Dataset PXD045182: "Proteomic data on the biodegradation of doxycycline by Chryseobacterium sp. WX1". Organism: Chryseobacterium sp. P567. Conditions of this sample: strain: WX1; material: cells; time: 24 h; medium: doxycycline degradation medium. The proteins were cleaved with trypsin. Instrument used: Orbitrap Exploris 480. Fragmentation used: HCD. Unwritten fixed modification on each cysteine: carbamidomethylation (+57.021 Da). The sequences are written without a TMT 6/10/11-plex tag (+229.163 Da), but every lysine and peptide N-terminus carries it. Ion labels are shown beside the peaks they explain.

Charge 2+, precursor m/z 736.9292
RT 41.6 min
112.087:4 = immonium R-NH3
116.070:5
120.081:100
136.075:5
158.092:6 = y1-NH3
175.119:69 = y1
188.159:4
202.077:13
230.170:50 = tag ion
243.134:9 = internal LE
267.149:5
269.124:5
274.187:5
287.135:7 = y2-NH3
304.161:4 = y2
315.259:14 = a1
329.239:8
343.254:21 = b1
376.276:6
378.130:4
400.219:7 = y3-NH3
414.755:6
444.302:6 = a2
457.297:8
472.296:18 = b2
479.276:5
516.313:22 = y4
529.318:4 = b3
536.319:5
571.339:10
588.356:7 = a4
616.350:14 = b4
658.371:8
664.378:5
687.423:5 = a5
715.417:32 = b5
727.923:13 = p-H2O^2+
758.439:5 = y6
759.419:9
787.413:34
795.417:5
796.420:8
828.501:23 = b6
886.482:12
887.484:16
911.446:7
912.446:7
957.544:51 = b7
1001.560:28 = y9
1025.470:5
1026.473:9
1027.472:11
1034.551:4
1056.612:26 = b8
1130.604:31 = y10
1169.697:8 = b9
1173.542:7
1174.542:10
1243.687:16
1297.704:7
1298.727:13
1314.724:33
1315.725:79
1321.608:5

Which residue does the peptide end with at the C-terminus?
R (arginine).

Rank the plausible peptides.
LEGSVLEVLER
How sure: firm, 99%

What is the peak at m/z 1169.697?
mz=1169.697; ion=b9; description=the first 9 residues (LEGSVLEVL), charge 1+

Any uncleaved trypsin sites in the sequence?
None present.